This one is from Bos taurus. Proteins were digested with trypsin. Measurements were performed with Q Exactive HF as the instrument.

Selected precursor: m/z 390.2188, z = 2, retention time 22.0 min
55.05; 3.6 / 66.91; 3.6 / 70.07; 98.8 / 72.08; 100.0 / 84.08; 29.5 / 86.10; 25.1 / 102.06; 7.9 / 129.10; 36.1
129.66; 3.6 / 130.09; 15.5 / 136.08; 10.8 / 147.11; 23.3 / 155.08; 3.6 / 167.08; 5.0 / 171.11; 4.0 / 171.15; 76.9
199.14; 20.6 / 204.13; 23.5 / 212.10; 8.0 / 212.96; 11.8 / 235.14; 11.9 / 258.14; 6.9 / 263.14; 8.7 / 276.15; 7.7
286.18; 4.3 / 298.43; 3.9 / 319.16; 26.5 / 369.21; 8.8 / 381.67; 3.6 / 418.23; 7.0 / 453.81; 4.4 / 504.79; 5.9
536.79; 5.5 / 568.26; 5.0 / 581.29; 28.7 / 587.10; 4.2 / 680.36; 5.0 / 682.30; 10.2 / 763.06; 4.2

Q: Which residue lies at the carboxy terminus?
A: K, lysine.

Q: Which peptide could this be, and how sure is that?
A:
  VVYVDGK: high, 99%

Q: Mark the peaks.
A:
72.08  immonium V
84.08  immonium K-NH3
129.10  y1-H2O
130.09  y1-NH3
136.08  immonium Y
147.11  y1
171.15  a2
199.14  b2
204.13  y2
235.14  int. VY-CO
263.14  int. VY
319.16  y3
418.23  y4
581.29  y5
680.36  y6

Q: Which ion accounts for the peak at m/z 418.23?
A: mz=418.23; ion=y4; description=the last 4 residues (VDGK), charge 1+